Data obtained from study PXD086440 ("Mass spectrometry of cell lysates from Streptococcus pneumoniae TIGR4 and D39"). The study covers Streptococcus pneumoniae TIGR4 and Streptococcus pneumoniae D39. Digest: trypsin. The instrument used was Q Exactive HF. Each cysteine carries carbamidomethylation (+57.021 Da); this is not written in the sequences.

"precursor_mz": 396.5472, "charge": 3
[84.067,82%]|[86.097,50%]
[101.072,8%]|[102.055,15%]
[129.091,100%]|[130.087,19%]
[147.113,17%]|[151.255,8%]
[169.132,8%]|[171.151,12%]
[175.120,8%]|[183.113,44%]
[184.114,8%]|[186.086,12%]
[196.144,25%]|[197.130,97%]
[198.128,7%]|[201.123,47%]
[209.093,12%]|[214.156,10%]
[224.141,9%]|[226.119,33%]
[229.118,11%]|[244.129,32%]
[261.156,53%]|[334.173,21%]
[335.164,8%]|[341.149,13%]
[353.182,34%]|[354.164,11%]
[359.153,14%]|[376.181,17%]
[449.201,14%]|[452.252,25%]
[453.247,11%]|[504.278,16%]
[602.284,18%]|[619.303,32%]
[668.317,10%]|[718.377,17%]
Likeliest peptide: QIEVVDKDNK
P(correct): 0.99
Modifications: none
Calculated monoisotopic mass: 1186.6194 Da
Precursor error: +0.3 ppm
Intensity explained: 40%
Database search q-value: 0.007
Protein match: Branched-chain amino acid ABC transporter, amino acid-binding protein (livJ, A0A0H2ZLW7)
Position in protein: 81-90
Taxon: Streptococcus pneumoniae
Measured neutral mass: 1186.620 Da
Annotated peaks: 86.097 [Imm-L/I], 101.072 [a1], 102.055 [Imm-E], 130.087 [y1-NH3], 147.113 [y1], 214.156 [a2], 224.141 [b2-H2O], 244.129 [y2-NH3], 261.156 [y2], 353.182 [b3-H2O], 354.164 [b3-NH3], 359.153 [y3-NH3], 376.181 [y3], 452.252 [b4-H2O], 504.278 [y4], 602.284 [y5-NH3], 619.303 [y5], 718.377 [y6]